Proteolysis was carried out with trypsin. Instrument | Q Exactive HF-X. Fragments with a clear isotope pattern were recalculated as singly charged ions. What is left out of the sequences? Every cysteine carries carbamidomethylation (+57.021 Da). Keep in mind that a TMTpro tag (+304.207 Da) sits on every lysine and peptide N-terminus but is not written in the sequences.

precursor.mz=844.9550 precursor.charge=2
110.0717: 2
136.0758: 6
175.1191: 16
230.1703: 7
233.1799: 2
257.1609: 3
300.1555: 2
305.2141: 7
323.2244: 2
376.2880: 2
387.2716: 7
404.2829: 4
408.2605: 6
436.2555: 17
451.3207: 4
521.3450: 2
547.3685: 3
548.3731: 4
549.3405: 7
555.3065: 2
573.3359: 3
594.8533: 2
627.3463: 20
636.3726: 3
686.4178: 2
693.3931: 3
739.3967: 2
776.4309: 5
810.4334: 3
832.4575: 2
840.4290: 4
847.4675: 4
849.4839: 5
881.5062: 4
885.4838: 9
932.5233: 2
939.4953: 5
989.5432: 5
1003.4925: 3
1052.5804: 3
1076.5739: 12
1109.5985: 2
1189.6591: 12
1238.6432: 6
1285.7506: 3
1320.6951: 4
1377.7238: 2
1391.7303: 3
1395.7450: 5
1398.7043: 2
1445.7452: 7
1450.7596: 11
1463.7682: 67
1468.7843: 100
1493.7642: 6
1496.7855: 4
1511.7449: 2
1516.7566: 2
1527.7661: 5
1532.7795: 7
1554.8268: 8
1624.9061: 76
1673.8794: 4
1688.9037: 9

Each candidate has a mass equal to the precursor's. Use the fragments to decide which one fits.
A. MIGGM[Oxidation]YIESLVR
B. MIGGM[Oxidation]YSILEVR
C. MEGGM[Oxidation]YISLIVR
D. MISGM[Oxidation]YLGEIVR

Choice D (MISGM[Oxidation]YLGEIVR).

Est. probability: 99%
What each peak is: Y immonium at 136.0758; y_1 at 175.1191; y_2-NH3 at 257.1609; intact tag at 305.2141; y_3 at 387.2716; a_1 at 408.2605; b_1 at 436.2555; a_2 at 521.3450; b_2 at 549.3405; y_5 at 573.3359; b_3 at 636.3726; y_6 at 686.4178; b_4 at 693.3931; b_5-CH4SO at 776.4309; y_7-NH3 at 832.4575; b_5 at 840.4290; y_7 at 849.4839; y_8-CH4SO at 932.5233; b_6-CH4SO at 939.4953; y_9-CH4SO at 989.5432; b_6 at 1003.4925; b_7-CH4SO at 1052.5804; y_10-CH4SO at 1076.5739; b_8-CH4SO at 1109.5985; y_11-CH4SO at 1189.6591; b_9-CH4SO at 1238.6432; b_11-H2O at 1496.7855; prec at 1688.9037